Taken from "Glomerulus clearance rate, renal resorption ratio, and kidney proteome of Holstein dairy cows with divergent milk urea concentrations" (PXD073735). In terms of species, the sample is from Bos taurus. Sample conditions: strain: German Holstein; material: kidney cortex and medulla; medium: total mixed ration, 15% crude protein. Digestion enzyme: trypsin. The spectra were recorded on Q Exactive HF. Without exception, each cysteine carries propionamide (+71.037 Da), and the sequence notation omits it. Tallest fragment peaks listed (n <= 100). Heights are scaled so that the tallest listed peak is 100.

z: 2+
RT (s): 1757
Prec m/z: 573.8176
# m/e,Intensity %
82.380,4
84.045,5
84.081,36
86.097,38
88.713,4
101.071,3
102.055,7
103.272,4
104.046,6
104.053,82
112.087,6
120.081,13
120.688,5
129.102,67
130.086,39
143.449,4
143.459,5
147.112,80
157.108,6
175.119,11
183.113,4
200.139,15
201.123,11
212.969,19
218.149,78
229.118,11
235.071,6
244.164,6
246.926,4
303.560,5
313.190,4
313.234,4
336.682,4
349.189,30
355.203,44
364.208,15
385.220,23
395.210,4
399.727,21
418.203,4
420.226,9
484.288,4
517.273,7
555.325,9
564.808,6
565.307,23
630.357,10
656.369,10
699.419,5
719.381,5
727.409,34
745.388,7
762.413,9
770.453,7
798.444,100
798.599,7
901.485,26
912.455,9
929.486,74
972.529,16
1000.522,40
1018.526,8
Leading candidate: RLDVATAAMAK, 0.99
Modified residues: none | Molecular formula: C48H87N15O15S | Theoretical neutral mass: 1145.6227 Da | Cleavages seen: 8 of 10 | Protein match: Long-chain specific acyl-CoA dehydrogenase, mitochondrial (ACADL, A0AAA9U0U6) | Position in protein: 362-372 | Precursor neutral mass: 1145.621 Da | Residues the ladder does not order: R1-D3
Fragment annotation:
b8 798.444
M immonium 104.053
y1 147.112
y2 218.149
b9 929.486
y1-H2O 129.102
b7-H2O++ 355.203
b10 1000.522
y1-NH3 130.086
L/I immonium 86.097
K-NH3 immonium 84.081
b7 727.409
y3 349.189
a9 901.485
b3 385.220
prec-NH3++ 565.307
b8++ 399.727
a10 972.529
b7++ 364.208
y2-H2O 200.139
y2-NH3 201.123
int. LD 229.118
b6 656.369
b9-NH3 912.455
b5 555.325
y4 420.226
y8 762.413
a8 770.453
y8-NH3 745.388
prec-H2O++ 564.808
R-NH3 immonium 112.087
b4 484.288